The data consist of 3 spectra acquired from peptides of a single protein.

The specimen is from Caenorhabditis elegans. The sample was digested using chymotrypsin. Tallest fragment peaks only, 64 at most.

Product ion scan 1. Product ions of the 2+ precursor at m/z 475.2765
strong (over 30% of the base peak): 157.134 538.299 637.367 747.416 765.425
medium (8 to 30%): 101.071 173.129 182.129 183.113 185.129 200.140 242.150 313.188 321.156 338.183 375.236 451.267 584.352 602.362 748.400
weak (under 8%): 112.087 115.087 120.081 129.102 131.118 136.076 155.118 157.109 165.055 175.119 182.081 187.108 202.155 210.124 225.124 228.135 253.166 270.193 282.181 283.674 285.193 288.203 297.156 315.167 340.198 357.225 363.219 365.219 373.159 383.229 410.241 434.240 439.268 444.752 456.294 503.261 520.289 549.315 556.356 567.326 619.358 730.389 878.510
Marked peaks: 182.081 is y1; 338.183 is y2; 451.267 is y3; 538.299 is y4; 637.367 is y5; 765.425 is y6; 878.510 is y7; 185.129 is b2; 313.188 is b3; 321.156 is y2-NH3; 434.240 is y3-NH3; 520.289 is y4-H2O; 619.358 is y5-H2O; 747.416 is y6-H2O; 748.400 is y6-NH3; 157.134 is a2; 285.193 is a3; 187.108 is VS internal; 200.140 is QV-CO internal; 228.135 is QV internal; 242.150 is LQ internal; 270.193 is IR internal; 297.156 is QVS-H2O internal; 315.167 is QVS internal; 357.225 is SIR internal; 456.294 is VSIR internal; 101.071 is immonium Q; 112.087 is immonium R-NH3; 136.076 is immonium Y
First choice: ALQVSIRY
Chance of being right: 99%
Alternative assignments: -

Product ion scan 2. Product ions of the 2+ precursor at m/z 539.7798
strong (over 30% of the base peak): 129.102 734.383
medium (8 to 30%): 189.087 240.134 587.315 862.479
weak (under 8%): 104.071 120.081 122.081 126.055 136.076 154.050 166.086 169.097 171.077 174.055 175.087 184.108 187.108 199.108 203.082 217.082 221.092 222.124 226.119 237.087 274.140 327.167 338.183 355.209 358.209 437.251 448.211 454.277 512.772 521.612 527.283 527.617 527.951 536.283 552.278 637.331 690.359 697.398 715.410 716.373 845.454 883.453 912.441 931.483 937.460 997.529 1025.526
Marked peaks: 166.086 is y1; 536.283 is y4; 637.331 is y5; 734.383 is y6; 862.479 is y7; 217.082 is b2; 716.373 is y6-H2O; 845.454 is y7-NH3; 327.167 is b3-H2O; 189.087 is a2; 199.108 is PT internal; 355.209 is PTR internal; 454.277 is PTRV internal; 120.081 is immonium F
First choice: SEKPTRVDF
Chance of being right: 99%
Alternative assignments: -

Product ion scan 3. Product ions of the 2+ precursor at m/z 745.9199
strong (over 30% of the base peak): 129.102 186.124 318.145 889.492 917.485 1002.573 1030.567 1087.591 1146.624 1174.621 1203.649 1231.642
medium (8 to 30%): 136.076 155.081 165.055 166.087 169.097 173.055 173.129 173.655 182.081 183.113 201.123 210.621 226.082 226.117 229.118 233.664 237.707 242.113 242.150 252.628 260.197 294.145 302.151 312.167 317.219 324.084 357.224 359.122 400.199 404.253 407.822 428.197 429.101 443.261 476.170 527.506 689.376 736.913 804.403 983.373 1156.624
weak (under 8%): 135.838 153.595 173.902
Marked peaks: 260.197 is y2; 317.219 is y3; 404.253 is y4; 201.123 is b2; 357.224 is b3; 804.403 is b7; 917.485 is b8; 1030.567 is b9; 1087.591 is b10; 1174.621 is b11; 1231.642 is b12; 443.261 is y5-H2O; 183.113 is b2-H2O; 173.129 is a2; 889.492 is a8; 1002.573 is a9; 1146.624 is a11; 1203.649 is a12; 736.913 is precursor-H2O^2
First choice: SIRFNEGLLGSGKL
Chance of being right: 99%
Alternative assignments: -

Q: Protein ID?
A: Galectin (lec-5, G5EFI4).

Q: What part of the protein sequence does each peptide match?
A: SEKPTRVDF (63-71), SIRFNEGLLGSGKL (88-101), ALQVSIRY (221-228).

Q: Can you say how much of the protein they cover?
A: 10% coverage, from 31 of 314 residues.